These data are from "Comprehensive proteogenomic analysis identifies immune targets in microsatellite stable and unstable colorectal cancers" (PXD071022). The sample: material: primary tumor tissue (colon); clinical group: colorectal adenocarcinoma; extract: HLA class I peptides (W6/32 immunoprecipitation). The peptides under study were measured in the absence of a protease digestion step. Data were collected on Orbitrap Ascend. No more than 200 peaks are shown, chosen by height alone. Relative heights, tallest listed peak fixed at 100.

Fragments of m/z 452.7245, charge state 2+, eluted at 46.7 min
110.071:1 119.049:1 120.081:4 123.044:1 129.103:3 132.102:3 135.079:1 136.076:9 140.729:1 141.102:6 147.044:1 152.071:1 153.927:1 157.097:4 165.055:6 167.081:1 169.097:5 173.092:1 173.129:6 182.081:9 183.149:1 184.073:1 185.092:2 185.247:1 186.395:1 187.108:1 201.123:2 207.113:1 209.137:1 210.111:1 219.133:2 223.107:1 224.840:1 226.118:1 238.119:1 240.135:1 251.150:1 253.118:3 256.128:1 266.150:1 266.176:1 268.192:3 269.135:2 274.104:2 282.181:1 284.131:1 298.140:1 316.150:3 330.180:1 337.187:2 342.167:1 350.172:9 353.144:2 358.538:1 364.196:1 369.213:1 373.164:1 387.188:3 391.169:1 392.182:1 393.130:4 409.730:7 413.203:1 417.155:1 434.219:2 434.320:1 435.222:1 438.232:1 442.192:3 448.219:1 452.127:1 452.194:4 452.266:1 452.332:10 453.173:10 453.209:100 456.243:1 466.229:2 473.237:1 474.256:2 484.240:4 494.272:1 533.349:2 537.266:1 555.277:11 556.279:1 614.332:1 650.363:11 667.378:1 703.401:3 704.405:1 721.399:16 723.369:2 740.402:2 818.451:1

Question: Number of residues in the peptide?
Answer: The peptide is 9 residues long.

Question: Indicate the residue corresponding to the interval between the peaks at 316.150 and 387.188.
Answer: The residue mass of alanine (A) is 71.037, which matches the gap of 71.038.

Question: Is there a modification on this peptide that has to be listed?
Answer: No, there is none to report.

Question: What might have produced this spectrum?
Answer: ISDAPAPAY (0.99)

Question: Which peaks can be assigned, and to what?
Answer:
y_1 +Y	182.081
y_2 +A	253.118
y_3 +P	350.172
b_2 +IS	201.123
b_3 +D	316.150
b_4 +A	387.188
b_5 +P	484.240
b_6 +A	555.277
b_8 +PA	723.369
b_3-H2O	298.140
b_5-H2O	466.229
b_6-H2O	537.266
a_2	173.129
a_5	456.243
internal APA	240.135
internal PAP	266.150
internal SDA	274.104
internal APAP	337.187
immonium Y	136.076
b_6 isotope	556.279
Apparently also in the isolation window: SPAGVRTAF/2 at m/z 453.25, with b_2 185.092, b_3 256.128, y_4 494.272, y_6 650.363, y_7 721.399, b_8 740.402, y_8 818.451